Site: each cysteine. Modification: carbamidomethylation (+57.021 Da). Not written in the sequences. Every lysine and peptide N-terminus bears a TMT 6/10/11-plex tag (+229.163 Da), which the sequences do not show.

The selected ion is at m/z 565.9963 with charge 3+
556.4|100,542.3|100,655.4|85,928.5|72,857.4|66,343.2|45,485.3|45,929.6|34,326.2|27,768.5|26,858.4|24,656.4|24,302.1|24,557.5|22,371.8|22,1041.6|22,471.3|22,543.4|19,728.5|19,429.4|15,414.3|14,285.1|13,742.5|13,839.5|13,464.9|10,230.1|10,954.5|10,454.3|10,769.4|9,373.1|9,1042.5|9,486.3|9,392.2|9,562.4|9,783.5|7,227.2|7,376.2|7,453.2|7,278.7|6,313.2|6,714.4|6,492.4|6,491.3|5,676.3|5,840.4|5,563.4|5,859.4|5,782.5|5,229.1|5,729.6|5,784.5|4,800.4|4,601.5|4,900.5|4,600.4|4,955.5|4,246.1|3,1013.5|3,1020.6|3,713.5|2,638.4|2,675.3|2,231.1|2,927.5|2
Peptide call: LAAAWDALIAQPAR
Confidence: very high
Formula: C75[13C]4H127N20[15N]O20; Precursor mass error: -0.0 ppm; Intensity explained: 81%; Bonds covered: 10 of 13; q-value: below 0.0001; Protein's organism: Mus musculus; Precursor neutral mass: 1694.967 Da
Interpreted peaks: y2-17 (229.1), y2 (246.1), y3-17 (326.2), y3 or b1 (343.2), b5^2 (371.8), b2 (414.3), b6^2 (429.4), y4-18 (453.2), y4-17 (454.3), b7^2 (464.9), y4 (471.3), b3 (485.3), b3 13C (486.3), y5 (542.3), y5 13C (543.4), b4 (556.4), b4 13C (557.5), y6-17 (638.4), y6 (655.4), y6 13C (656.4), b5 (742.5), y7 (768.5), y7 13C (769.4), y8 or b6-18 (839.5), b6 (857.4), b6 13C (858.4), b7 (928.5), b7 13C (929.6), y9 (954.5), y9 13C (955.5), b8 (1041.6), b8 13C (1042.5)

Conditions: The origin of the sample is Mus musculus. Digestion protease: trypsin. Acquisition instrument: Orbitrap Eclipse. The fragment scans are low resolution (about ±0.5 m/z).